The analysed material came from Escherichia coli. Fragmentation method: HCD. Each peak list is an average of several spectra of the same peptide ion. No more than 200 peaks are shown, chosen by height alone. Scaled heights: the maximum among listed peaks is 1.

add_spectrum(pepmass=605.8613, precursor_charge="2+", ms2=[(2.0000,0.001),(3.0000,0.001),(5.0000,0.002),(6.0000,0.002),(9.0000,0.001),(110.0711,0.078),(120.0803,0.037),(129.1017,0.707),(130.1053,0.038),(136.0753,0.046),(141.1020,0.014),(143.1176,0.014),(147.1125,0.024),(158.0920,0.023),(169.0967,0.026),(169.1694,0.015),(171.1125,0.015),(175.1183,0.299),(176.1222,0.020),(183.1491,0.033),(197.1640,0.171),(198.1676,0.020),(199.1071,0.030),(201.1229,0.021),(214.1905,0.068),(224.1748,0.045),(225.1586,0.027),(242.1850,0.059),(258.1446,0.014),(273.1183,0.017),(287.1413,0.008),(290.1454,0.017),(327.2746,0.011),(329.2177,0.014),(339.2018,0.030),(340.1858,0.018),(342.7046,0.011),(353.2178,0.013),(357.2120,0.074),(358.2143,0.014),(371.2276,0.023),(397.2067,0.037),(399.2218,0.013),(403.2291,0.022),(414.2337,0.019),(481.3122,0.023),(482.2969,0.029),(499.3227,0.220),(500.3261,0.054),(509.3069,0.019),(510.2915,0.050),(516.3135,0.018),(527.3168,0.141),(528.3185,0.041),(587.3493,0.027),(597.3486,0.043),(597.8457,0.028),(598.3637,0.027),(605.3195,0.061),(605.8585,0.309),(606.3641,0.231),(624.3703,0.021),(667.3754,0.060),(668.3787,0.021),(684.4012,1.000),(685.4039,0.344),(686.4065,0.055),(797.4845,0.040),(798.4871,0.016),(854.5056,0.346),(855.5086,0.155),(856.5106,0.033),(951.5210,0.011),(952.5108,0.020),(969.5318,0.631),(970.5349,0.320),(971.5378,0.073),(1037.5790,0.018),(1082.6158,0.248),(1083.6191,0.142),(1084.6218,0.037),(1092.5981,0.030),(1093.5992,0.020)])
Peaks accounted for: y1 +R 175.1183, y2 +D 290.1454, y3 +L 403.2291, y4 +L 516.3135, y5 +A 587.3493, y6 +P 684.4012, y6^2 342.7046, y7 +I 797.4845, y8 +G 854.5056, y9 +D 969.5318, y10 +I 1082.6158, b2 +KI 242.1850, b3 +D 357.2120, b4 +G 414.2337, b5 +I 527.3168, b6 +P 624.3703, y1-NH3 158.0920, y2-NH3 273.1183, y6-NH3 667.3754, y9-H2O 951.5210, y9-NH3 952.5108, b2-H2O 224.1748, b2-NH3 225.1586, b3-H2O 339.2018, b3-NH3 340.1858, b4-NH3 397.2067, b5-H2O 509.3069, b5-NH3 510.2915, a2 214.1905, a3 329.2177, a5 499.3227, precursor-NH3^2 597.3486, precursor^2 605.8585, internal-PA-CO 141.1020, internal-GI-CO 143.1176, internal-PA 169.0967, internal-GI 171.1125, internal-IDGI 399.2218, y1 M+1 176.1222, b3 M+1 358.2143, a5 M+1 500.3261, b5 M+1 528.3185, precursor-NH3^2 M+1 597.8457, precursor^2 M+1 606.3641, y6-NH3 M+1 668.3787, y6 M+1 685.4039, y6 M+2 686.4065, y7 M+1 798.4871, y8 M+1 855.5086, y8 M+2 856.5106, y9 M+1 970.5349, y9 M+2 971.5378, y10 M+1 1083.6191, y10 M+2 1084.6218
ID: KIDGIPALLDR
Conf.: 0.99
Modifications: none
Theoretical neutral mass: 1209.7081 Da
Backbone bonds with an ion: 10 of 10
Protein match: 2-dehydro-3-deoxy-D-gluconate 5-dehydrogenase (kduD, P37769)
Stretches of unproven order: none